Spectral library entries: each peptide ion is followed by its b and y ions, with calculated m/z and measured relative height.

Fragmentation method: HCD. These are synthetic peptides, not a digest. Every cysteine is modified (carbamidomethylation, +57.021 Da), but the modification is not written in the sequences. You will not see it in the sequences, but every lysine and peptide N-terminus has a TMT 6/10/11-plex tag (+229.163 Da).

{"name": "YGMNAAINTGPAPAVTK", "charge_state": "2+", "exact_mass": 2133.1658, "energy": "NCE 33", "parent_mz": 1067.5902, "ms2": [[376.276,48,"y1"],[393.234,23,"b1"],[450.255,15,"b2"],[477.323,63,"y2"],[576.392,26,"y3"],[581.295,22,"b3"],[647.429,5,"y4"],[695.338,37,"b4"],[744.482,100,"y5"],[766.376,43,"b5"],[815.519,6,"y6"],[837.413,77,"b6"],[871.477,1,"y16^2"],[912.572,28,"y7"],[950.497,50,"b7"],[969.593,41,"y8"],[1064.540,31,"b8"],[1070.641,19,"y9"],[1165.587,19,"b9"],[1184.684,29,"y10"],[1222.609,17,"b10"],[1297.768,10,"y11"],[1319.661,1,"b11"],[1368.805,8,"y12"],[1390.699,15,"b12"],[1439.842,3,"y13"],[1553.885,1,"y14"],[1558.789,3,"b14"],[1657.857,3,"b15"]]}

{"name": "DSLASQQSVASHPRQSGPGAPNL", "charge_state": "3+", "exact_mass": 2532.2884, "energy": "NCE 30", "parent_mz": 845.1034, "ms2": [[246.145,12,"y2"],[343.198,97,"y3"],[345.197,9,"b1"],[414.235,3,"y4"],[432.229,3,"b2"],[545.313,9,"b3"],[547.291,3,"y11^2"],[568.309,6,"y6"],[615.821,6,"y12^2"],[616.350,25,"b4"],[625.330,3,"y7"],[694.855,3,"y14^2"],[703.382,16,"b5"],[712.362,6,"y8"],[720.868,12,"b12^2"],[831.441,16,"b6"],[847.445,6,"b14^2"],[911.474,6,"b15^2"],[954.990,6,"b16^2"],[959.500,9,"b7"],[983.501,25,"b17^2"],[1046.532,16,"b8"],[1060.538,34,"b19^2"],[1093.575,44,"y11"],[1096.056,100,"b20^2"],[1145.600,9,"b9"],[1216.637,9,"b10"],[1230.634,9,"y12"],[1303.669,9,"b11"],[1317.666,9,"y13"],[1388.703,12,"y14"],[1440.728,3,"b12"]]}

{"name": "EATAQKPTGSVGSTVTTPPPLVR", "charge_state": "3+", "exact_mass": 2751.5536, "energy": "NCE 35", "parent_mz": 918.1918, "ms2": [[175.119,34,"y1"],[274.187,4,"y2"],[291.192,3,"y5^2"],[339.719,3,"y6^2"],[359.213,34,"b1"],[430.250,22,"b2"],[484.324,10,"y4"],[531.298,26,"b3"],[544.329,72,"b6^2"],[581.377,18,"y5"],[592.856,4,"b7^2"],[602.335,20,"b4"],[643.379,14,"b8^2"],[671.890,16,"b9^2"],[678.430,100,"y6"],[715.406,42,"b10^2"],[730.393,32,"b5"],[764.940,18,"b11^2"],[779.477,16,"y7"],[793.451,22,"b12^2"],[836.967,26,"b13^2"],[880.525,34,"y8"],[887.491,27,"b14^2"],[937.025,15,"b15^2"],[979.594,19,"y9"],[987.549,15,"b16^2"],[1012.091,11,"y18^2"],[1038.073,9,"b17^2"],[1076.120,3,"y19^2"],[1080.641,14,"y10"],[1086.599,3,"b18^2"],[1087.651,15,"b6"],[1111.639,8,"y20^2"],[1162.163,6,"y21^2"],[1167.673,11,"y11"],[1197.681,11,"y22^2"],[1224.695,44,"y12"],[1289.728,6,"b22^2"],[1323.763,13,"y13"],[1410.795,12,"y14"],[1429.805,3,"b10"],[1467.817,19,"y15"],[1568.864,10,"y16"],[1665.917,75,"y17"]]}

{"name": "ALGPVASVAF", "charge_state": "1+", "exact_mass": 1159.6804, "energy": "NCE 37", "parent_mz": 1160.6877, "ms2": [[301.207,100,"b1"],[414.291,77,"b2"],[471.313,91,"b3"],[568.366,23,"b4"],[667.434,71,"b5"],[738.471,62,"b6"],[825.503,62,"b7"],[924.572,9,"b8"],[995.609,10,"b9"]]}

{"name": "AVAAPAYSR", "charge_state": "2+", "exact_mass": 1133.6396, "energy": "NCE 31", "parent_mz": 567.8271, "ms2": [[175.119,50,"y1"],[262.151,7,"y2"],[301.207,66,"b1"],[400.276,42,"b2"],[425.214,3,"y3"],[471.313,46,"b3"],[496.251,2,"y4"],[542.350,100,"b4"],[593.304,28,"y5"],[639.403,4,"b5"],[664.341,15,"y6"],[710.440,51,"b6"],[735.378,37,"y7"],[834.447,37,"y8"],[873.503,17,"b7"],[960.535,12,"b8"]]}

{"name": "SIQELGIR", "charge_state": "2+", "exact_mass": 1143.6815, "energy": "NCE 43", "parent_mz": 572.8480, "ms2": [[175.119,100,"y1"],[288.203,6,"y2"],[317.202,50,"b1"],[345.224,12,"y3"],[430.286,42,"b2"],[458.309,54,"y4"],[558.345,52,"b3"],[587.351,7,"y5"],[687.387,77,"b4"],[715.410,11,"y6"],[800.472,18,"b5"],[828.494,11,"y7"],[857.493,34,"b6"]]}

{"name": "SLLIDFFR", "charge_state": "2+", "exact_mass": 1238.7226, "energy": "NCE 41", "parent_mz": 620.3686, "ms2": [[175.119,65,"y1"],[317.202,33,"b1"],[322.187,9,"y2"],[430.286,46,"b2"],[469.256,100,"y3"],[543.370,69,"b3"],[584.283,8,"y4"],[656.454,17,"b4"],[697.367,7,"y5"],[771.481,89,"b5"],[810.451,9,"y6"],[918.550,7,"b6"],[923.535,7,"y7"]]}

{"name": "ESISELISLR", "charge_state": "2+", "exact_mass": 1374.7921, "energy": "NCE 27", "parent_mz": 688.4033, "ms2": [[175.119,100,"y1"],[288.203,10,"y2"],[359.213,76,"b1"],[446.245,35,"b2"],[559.329,45,"b3"],[601.403,94,"y5"],[646.361,15,"b4"],[730.446,14,"y6"],[775.404,78,"b5"],[817.478,26,"y7"],[888.488,54,"b6"],[930.562,19,"y8"],[1001.572,47,"b7"],[1017.594,40,"y9"],[1088.604,26,"b8"],[1201.688,27,"b9"]]}

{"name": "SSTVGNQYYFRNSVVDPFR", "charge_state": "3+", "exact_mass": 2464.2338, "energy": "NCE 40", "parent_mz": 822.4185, "ms2": [[175.119,42,"y1"],[317.202,7,"b1"],[322.187,4,"y2"],[404.234,4,"b2"],[419.240,100,"y3"],[505.282,10,"b3"],[534.267,2,"y4"],[604.350,9,"b4"],[633.336,1,"y5"],[661.372,8,"b5"],[766.888,2,"b11^2"],[775.415,7,"b6"],[819.436,3,"y7"],[867.426,5,"b13^2"],[902.942,4,"y14^2"],[903.473,13,"b7"],[916.960,3,"b14^2"],[933.479,3,"y8"],[966.494,3,"b15^2"],[1024.008,11,"b16^2"],[1066.537,5,"b8"],[1072.534,3,"b17^2"],[1146.068,1,"b18^2"],[1229.600,3,"b9"]]}

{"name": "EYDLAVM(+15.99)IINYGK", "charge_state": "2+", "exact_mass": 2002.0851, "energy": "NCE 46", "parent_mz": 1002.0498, "ms2": [[359.213,38,"b1"],[376.276,10,"y1"],[433.297,18,"y2"],[522.276,11,"b2"],[596.361,11,"y3"],[637.303,100,"b3"],[710.403,7,"y4"],[750.387,28,"b4"],[821.424,32,"b5"],[823.488,4,"y5"],[920.493,9,"b6"]]}

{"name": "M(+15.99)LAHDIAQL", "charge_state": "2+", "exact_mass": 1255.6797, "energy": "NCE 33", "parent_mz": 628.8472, "ms2": [[260.160,6,"y2"],[331.198,2,"y3"],[349.696,7,"b4^2"],[377.206,1,"b1"],[407.210,100,"b5^2"],[440.748,1,"y8^2"],[463.752,37,"b6^2"],[490.290,2,"b2"],[499.271,39,"b7^2"],[561.327,6,"b3"],[563.300,15,"b8^2"],[698.386,3,"b4"],[813.413,6,"b5"],[926.497,4,"b6"],[997.534,4,"b7"]]}

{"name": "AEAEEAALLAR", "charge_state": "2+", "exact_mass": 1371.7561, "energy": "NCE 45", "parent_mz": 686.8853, "ms2": [[175.119,100,"y1"],[246.156,17,"y2"],[301.207,33,"b1"],[359.240,12,"y3"],[430.250,43,"b2"],[472.324,9,"y4"],[501.287,28,"b3"],[543.361,6,"y5"],[614.398,30,"y6"],[630.330,56,"b4"],[743.441,16,"y7"],[759.372,96,"b5"],[830.409,80,"b6"],[872.484,5,"y8"],[901.446,69,"b7"],[943.521,20,"y9"],[1014.531,9,"b8"],[1072.563,6,"y10"]]}